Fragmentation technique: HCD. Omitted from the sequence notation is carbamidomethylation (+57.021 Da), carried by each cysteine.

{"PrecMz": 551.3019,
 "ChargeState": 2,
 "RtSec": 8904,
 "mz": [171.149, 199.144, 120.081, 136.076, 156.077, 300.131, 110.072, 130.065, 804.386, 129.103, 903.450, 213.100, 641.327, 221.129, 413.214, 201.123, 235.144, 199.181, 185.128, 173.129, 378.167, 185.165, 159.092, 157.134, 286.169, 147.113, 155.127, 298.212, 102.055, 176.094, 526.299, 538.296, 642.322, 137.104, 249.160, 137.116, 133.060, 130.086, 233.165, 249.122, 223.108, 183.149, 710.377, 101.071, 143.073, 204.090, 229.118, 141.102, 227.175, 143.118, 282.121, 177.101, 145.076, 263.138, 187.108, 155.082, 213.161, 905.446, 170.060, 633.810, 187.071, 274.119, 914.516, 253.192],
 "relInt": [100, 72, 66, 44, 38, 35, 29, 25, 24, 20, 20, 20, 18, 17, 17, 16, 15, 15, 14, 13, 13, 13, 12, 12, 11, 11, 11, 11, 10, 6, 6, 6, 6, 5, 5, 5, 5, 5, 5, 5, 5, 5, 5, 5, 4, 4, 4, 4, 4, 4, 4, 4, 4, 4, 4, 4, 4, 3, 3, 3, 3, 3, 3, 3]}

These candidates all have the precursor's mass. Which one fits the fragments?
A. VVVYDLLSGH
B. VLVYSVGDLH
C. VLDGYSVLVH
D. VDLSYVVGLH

Final answer: A, VVVYDLLSGH.

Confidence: confident, 99%
Peak annotations: 110.072: imm H, 136.076: imm Y, 156.077: y1, 171.149: a2, 173.129: int. LS-CO, 199.144: b2, 199.181: int. LL-CO, 201.123: int. LS, 213.100: y2, 227.175: int. LL, 229.118: int. DL, 235.144: int. VY-CO, 263.138: int. VY, 282.121: y3-H2O, 298.212: b3, 300.131: y3, 378.167: int. VYD, 413.214: y4, 526.299: y5, 641.327: y6, 804.386: y7, 903.450: y8